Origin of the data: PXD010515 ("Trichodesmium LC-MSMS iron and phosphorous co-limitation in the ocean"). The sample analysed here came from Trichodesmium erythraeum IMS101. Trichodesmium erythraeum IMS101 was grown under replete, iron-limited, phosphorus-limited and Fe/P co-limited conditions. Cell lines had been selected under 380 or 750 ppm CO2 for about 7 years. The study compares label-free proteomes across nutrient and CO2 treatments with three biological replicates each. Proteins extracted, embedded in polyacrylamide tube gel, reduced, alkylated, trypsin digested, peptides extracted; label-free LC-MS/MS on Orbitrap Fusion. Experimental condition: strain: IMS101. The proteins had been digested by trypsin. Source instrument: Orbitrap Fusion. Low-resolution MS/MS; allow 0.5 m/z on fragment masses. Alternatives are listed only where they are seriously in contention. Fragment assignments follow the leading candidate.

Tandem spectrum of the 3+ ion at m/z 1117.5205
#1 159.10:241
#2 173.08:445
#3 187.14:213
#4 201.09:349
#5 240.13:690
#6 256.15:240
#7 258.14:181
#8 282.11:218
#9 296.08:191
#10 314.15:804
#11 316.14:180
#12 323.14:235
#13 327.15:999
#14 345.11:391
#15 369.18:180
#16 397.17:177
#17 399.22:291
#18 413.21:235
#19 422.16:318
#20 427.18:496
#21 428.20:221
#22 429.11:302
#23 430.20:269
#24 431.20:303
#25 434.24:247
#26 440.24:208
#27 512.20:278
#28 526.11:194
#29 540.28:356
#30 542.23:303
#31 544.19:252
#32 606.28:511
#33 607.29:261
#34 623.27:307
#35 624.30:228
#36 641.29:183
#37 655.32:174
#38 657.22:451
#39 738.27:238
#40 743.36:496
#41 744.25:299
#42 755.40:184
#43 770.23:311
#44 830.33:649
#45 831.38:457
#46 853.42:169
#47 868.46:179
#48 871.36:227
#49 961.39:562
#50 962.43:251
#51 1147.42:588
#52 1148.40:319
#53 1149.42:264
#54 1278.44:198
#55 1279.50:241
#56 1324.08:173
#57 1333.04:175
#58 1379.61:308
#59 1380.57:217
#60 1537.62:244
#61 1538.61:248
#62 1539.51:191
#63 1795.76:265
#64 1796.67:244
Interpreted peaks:
327.15	b4-H2O
240.13	b3-H2O
830.33	y8
1147.42	y10
961.39	y9
606.28	y6
743.36	y7
173.08	b4^2
345.11	b4
1148.40	y10 13C
1379.61	y12
744.25	y7 13C
1795.76	y16
607.29	y6 13C
962.43	y9 13C
1538.61	y14 13C
434.24	y4
1537.62	y14
1796.67	y16 13C
1380.57	y12 13C
440.24	b5-H2O
1278.44	y11
258.14	b3
Hits:
1. ASVSIDDPTDLLTNIEEGTTMWMSHGDSVTK (0.90)
PTMs: none | Calculated monoisotopic mass: 3349.5330 Da | Mass error: +2.0 ppm | Share of listed intensity explained: 45% | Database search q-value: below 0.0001 | Observed mass: 3349.540 Da | Order not shown by the fragments: A1-V3, I5-I15, G18-T19, G26-D27, S28-K31